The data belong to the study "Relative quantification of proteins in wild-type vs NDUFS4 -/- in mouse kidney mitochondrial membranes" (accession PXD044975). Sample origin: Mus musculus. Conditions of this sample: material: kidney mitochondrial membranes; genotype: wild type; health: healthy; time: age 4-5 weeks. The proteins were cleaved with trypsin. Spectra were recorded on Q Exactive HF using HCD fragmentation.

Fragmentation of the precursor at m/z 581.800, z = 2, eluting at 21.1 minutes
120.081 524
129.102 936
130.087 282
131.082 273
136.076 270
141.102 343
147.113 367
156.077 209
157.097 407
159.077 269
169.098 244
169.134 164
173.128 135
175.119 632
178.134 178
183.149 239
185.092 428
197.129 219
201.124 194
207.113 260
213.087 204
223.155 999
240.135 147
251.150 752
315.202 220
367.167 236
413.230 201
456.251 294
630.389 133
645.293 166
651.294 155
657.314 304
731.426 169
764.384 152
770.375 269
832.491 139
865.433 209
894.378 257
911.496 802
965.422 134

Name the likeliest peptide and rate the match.
1. SPLTLSDQSSK | high

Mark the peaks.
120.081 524 ?
129.102 936 y1-H2O
130.087 282 y1-NH3
131.082 273 ?
136.076 270 ?
141.102 343 ?
147.113 367 y1
156.077 209 ?
157.097 407 a2
159.077 269 ?
169.098 244 ?
169.134 164 ?
173.128 135 ?
175.119 632 ?
178.134 178 ?
183.149 239 ?
185.092 428 b2
197.129 219 ?
201.124 194 ?
207.113 260 ?
213.087 204 ?
223.155 999 ?
240.135 147 ?
251.150 752 ?
315.202 220 ?
367.167 236 ?
413.230 201 ?
456.251 294 ?
630.389 133 ?
645.293 166 ?
651.294 155 y6
657.314 304 ?
731.426 169 ?
764.384 152 y7
770.375 269 ?
832.491 139 ?
865.433 209 y8
894.378 257 ?
911.496 802 ?
965.422 134 ?

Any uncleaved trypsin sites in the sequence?
No.

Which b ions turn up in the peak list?
b2.

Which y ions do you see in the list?
y1, y6, y7 and y8.

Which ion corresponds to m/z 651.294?
m/z 651.294 is labelled y6, which refers to the last 6 residues (SDQSSK), charge 1+.